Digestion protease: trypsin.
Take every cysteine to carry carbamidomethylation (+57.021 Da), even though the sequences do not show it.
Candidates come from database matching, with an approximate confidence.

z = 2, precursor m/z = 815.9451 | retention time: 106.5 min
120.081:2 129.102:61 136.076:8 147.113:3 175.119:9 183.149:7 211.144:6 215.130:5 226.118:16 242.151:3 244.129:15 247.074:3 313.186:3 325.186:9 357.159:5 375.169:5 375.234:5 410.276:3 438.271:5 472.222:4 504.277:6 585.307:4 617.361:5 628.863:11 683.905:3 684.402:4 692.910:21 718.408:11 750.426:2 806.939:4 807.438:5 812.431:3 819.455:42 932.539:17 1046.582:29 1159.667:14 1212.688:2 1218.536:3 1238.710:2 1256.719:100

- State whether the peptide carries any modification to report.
  No, none.

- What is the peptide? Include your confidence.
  {"MDKPLNITTIETVR": 0.99}

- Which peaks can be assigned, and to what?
  1256.719 [y11], 819.455 [y7], 1046.582 [y9], 692.910 [y12++], 932.539 [y8], 244.129 [int(DK)], 1159.667 [y10], 718.408 [y6], 628.863 [y11++], 325.186 [int(PLN)], 175.119 [y1], 183.149 [int(PL-CO)], 504.277 [y4], 211.144 [int(PL)], 375.234 [y3], 375.169 [b3], 807.438 [parent-NH3++], 617.361 [y5], 438.271 [int(PLNI)], 357.159 [b3-H2O], 806.939 [parent-H2O++], 472.222 [b4], 585.307 [b5], 684.402 [y12-NH3++], 812.431 [b7], 683.905 [y12-H2O++], 247.074 [b2], 1238.710 [y11-H2O], 750.426 [y13++]

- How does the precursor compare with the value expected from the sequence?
  The error is -0.2 ppm, given a calculated m/z of 815.9453.

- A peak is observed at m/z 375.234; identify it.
  m/z 375.234 = y3; the last 3 residues (TVR), charge 1+.

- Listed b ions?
  b2, b3, b4, b5 and b7.

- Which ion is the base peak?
  The annotation at m/z 1256.719 is y11, which stands for the last 11 residues (PLNITTIETVR), charge 1+.